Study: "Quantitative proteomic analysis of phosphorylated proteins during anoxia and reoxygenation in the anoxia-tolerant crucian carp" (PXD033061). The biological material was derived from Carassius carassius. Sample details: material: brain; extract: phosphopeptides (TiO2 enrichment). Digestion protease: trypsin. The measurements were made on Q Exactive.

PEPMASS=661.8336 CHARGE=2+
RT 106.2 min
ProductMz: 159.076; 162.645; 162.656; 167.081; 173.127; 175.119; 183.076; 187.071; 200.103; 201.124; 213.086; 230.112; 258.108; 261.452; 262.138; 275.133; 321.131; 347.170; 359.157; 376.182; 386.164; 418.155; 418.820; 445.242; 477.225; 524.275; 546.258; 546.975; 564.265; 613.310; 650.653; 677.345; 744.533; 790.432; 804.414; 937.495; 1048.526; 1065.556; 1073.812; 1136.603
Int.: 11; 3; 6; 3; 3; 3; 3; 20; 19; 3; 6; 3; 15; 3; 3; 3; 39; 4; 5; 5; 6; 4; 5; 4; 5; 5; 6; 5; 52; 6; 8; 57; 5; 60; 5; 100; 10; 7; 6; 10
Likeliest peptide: N(deam)AAQFLLSTNDK
Estimated confidence: 98%
Could also be: none
Modifications: deamidation on N1
Calculated mass: 1321.6514 Da
Matched intensity: 79%
Backbone bonds with an ion: 9 of 11
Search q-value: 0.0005
Fragment matches:
159.08  a2
173.13  internal-LS-CO
187.07  b2
200.10  internal-AQ
201.12  internal-LS
230.11  a3
258.11  b3
262.14  y2
347.17  internal-AQF
359.16  y3-NH3
376.18  y3
386.16  b4
418.16  internal-STND
477.23  y4
524.28  y9-H2O^2
546.26  y5-H2O
564.27  y5
677.35  y6
790.43  y7
937.50  y8
1048.53  y9-NH3
1065.56  y9
1136.60  y10